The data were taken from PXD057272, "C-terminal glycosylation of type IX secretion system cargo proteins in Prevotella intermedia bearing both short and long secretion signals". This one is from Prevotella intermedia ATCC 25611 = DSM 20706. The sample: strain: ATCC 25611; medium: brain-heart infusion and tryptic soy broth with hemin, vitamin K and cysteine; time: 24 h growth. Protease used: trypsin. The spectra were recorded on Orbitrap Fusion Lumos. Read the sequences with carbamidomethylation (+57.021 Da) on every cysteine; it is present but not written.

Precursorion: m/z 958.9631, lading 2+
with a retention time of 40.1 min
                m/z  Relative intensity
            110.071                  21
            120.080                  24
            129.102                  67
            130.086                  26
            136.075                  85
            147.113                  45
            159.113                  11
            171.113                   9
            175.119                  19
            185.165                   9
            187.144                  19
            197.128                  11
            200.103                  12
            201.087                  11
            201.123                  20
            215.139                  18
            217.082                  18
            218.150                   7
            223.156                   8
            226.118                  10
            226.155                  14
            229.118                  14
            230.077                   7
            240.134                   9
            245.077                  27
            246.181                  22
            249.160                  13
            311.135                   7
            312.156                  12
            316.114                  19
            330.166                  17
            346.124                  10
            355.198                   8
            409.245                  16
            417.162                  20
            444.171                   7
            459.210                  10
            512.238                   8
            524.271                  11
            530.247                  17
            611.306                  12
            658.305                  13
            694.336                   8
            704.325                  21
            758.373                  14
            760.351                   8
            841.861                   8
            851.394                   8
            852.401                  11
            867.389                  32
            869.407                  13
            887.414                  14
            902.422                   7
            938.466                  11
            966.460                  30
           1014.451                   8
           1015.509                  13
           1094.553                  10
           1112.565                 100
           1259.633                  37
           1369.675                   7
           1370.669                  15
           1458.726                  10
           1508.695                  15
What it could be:
1. LTDEAQFPKEFSDYVK - high
Formula: C88H129N19O29 | Monoisotopic mass: 1915.9204 Da | Error: -4.5 ppm | Explained intensity: 75% | Bonds covered: 14 of 15 | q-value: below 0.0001 | Source protein: Adenylosuccinate synthetase (purA, A0A2G8ICI1) | Position in protein: 384-399 | Protein's organism: Prevotella intermedia | Residues whose order the peaks leave open: L1-T2
Peaks accounted for:
  1112.565 y9
  136.075 immonium Y
  129.102 y1-H2O
  147.113 y1
  1259.633 y10
  245.077 internal-DE
  130.086 y1-NH3
  120.080 immonium F
  246.181 y2
  704.325 internal-PKEFSD
  417.162 internal-TDEA
  316.114 internal-DEA
  187.144 a2
  215.139 b2
  217.082 internal-TD
  330.166 b3
  530.247 b5
  409.245 y3
  1370.669 y11-NH3
  1508.695 b13
  758.373 y6
  226.155 internal-PK
  887.414 y7
  869.407 y7-H2O
  1015.509 y8
  658.305 b6
  312.156 b3-H2O
  611.306 y5
  200.103 internal-AQ
  201.087 internal-EA
  197.128 b2-H2O
  524.271 y4
  1458.726 y12
  459.210 b4
  346.124 internal-TDE
  1094.553 y9-H2O
  512.238 b5-H2O
  355.198 internal-PKE
  902.422 b8
  444.171 internal-DEAQ
  1369.675 y11-H2O